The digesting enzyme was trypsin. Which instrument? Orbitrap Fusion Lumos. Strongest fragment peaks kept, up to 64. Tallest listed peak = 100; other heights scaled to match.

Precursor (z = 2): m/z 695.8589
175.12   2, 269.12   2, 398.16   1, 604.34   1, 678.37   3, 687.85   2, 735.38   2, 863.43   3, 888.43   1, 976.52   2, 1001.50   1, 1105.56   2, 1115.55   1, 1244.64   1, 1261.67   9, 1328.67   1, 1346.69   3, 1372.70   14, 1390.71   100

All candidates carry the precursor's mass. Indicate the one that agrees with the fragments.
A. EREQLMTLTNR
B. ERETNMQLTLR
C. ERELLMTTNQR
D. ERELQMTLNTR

D - ERELQMTLNTR.

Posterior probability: 99%
Marked peaks: 175.12 y1, 604.34 y5, 735.38 y6, 863.43 y7, 976.52 y8, 1105.56 y9, 1261.67 y10, 888.43 b7, 1001.50 b8, 1115.55 b9, 1244.64 y10-NH3, 269.12 b2-NH3, 398.16 b3-NH3, 1390.71 p